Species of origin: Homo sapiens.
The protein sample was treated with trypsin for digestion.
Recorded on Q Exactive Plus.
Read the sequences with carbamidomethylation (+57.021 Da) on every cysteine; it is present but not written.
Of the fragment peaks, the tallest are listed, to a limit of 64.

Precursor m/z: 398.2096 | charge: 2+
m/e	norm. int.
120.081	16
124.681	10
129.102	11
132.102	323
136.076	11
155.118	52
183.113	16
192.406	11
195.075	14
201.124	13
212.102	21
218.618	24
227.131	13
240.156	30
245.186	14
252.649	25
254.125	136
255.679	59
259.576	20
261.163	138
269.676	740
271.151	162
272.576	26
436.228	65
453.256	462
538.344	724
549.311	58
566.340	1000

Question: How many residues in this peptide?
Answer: 7 residues in total.

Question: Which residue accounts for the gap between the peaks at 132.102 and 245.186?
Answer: Measured gap 113.084 versus residue mass 113.084: a match to leucine or isoleucine (L/I).

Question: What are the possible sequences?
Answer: GRGS[Phospho]LLL [0.90]

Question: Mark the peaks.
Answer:
mz,ion
132.102,y1 +L
245.186,y2 +L
271.151,b3 +GRG
254.125,b3-NH3
453.256,b5-H3PO4
227.131,b5-H3PO4(2+)
566.340,b6-H3PO4

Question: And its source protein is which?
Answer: Lymphotoxin-beta (LTB, Q06643), residues 15 to 21; number of other genes with the same peptide: 2.